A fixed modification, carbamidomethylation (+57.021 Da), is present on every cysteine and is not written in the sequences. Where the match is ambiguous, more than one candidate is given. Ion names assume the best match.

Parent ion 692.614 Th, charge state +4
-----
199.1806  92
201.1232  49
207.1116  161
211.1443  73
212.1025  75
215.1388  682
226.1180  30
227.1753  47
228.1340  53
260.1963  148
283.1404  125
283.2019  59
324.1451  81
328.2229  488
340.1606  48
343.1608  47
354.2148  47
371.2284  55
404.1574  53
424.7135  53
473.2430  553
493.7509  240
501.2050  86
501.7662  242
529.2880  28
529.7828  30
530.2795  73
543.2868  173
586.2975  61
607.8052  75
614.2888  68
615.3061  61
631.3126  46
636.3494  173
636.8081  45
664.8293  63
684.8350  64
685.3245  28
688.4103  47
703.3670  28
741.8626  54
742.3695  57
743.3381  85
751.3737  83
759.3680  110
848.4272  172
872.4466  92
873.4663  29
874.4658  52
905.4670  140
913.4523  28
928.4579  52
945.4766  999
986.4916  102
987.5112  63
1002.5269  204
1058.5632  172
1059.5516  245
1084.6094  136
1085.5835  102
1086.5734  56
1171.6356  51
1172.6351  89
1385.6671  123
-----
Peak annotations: 212.1025 = int(GGP); 260.1963 = y2; 283.1404 = int(PGQ); 324.1451 = b2; 340.1606 = int(GPGQ); 343.1608 = int(NVE); 371.2284 = y3-H2O; 404.1574 = int(GQW[+31.9898]); 493.7509 = b8 2+; 501.2050 = int(PGQW[+31.9898]); 501.7662 = y8 2+; 530.2795 = y9 2+; 543.2868 = b9 2+; 607.8052 = b10 2+; 614.2888 = int(PGQW[+31.9898]I); 631.3126 = b5; 664.8293 = b12 2+; 684.8350 = b13-NH3 2+; 703.3670 = y5-NH3; 741.8626 = b14 2+; 742.3695 = b14 2+ isotope; 743.3381 = int(PGQW[+31.9898]IE); 759.3680 = b6; 872.4466 = b7; 874.4658 = b17-H2O 2+; 905.4670 = y7; 986.4916 = b8; 1002.5269 = y8; 1059.5516 = y9; 1172.6351 = y10; 1385.6671 = b13
Assignment: WHVHAQINVEGGGPIIGPGQW[+31.9898]IEIK
ID confidence: 0.80
Other candidates: n/a

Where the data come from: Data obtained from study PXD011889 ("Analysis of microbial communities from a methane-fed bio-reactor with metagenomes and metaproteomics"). Recorded for this sample: organism: bioreactor microbial community (Methylocystis, Pseudoxanthomonas, Meiothermus); treatment: methane with selenate as electron acceptor. The peptides result from digestion with trypsin. The fragmentation method was HCD, and the measurements were made on Q Exactive Plus.